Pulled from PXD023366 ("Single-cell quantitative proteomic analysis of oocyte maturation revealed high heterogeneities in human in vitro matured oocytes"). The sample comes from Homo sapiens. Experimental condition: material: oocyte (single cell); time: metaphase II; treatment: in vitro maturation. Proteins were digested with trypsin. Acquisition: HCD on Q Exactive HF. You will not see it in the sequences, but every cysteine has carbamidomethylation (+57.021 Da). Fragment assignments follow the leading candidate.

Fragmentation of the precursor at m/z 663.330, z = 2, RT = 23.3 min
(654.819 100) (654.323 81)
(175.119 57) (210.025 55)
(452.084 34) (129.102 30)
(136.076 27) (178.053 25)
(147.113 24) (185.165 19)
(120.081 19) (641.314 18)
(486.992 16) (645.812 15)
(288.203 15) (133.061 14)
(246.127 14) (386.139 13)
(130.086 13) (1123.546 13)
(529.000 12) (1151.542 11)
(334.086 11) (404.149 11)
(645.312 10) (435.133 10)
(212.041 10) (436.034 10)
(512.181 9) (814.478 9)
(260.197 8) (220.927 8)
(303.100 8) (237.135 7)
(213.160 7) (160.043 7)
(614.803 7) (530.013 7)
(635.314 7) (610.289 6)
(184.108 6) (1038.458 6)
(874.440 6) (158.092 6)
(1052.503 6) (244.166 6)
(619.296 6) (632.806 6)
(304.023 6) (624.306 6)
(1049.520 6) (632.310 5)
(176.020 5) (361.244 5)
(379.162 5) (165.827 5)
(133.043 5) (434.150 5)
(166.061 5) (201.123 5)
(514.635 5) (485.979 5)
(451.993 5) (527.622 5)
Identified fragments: -
Plausible peptides: unknown
Measured neutral mass: 1324.645 Da